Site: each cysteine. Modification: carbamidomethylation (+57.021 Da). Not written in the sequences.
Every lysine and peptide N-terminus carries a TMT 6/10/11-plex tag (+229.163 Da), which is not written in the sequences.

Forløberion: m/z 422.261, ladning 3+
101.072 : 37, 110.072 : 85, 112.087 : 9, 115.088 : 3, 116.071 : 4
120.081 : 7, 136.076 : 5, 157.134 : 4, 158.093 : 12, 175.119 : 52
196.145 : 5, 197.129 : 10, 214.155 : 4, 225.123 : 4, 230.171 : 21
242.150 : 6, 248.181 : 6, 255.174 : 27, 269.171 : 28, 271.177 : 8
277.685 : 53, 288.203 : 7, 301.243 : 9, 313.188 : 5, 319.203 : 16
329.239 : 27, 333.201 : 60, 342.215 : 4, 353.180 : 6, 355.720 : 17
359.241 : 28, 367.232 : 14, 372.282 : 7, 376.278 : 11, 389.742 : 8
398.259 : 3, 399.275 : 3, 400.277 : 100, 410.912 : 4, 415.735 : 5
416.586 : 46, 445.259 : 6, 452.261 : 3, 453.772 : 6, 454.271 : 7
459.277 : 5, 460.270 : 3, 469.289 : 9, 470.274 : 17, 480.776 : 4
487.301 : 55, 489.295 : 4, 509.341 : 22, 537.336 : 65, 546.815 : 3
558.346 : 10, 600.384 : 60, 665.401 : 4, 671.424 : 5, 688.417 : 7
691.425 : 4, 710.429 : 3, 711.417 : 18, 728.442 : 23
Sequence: VAHQLQALR, 0.99
Modified residues: only the fixed ones | Chemical formula: C53[13C]4H98N17[15N]O14 | Monoisotopic mass: 1263.7614 Da | Intensity explained: 78% | Cleavages seen: 8 of 8 | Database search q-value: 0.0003 | Source protein: Chromogranin-A (Chga, P26339) | Protein positions: 453-461
Explained peaks: 175.119 -> y_1, 288.203 -> y_2, 359.241 -> y_3, 487.301 -> y_4, 600.384 -> y_5, 728.442 -> y_6, 329.239 -> b_1, 400.277 -> b_2, 537.336 -> b_3, 269.171 -> b_3^2, 665.401 -> b_4, 333.201 -> b_4^2, 389.742 -> b_5^2, 453.772 -> b_6^2, 489.295 -> b_7^2, 158.093 -> y_1-17, 271.177 -> y_2-17, 342.215 -> y_3-17, 469.289 -> y_4-18, 470.274 -> y_4-17, 711.417 -> y_6-17, 445.259 -> b_6-17^2, 480.776 -> b_7-17^2, 301.243 -> a_1, 372.282 -> a_2, 509.341 -> a_3, 416.586 -> prec-17^3, 214.155 -> QL-28 internal, 242.150 -> QL internal, 313.188 -> LQA internal, 101.072 -> immonium Q, 110.072 -> immonium H, 112.087 -> immonium R-17, 230.171 -> intact tag, 454.271 -> b_6^2+i

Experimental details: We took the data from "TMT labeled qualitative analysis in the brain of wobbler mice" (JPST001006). The sample under study is from Mus musculus. Proteins were digested with trypsin. The instrument used was Q Exactive.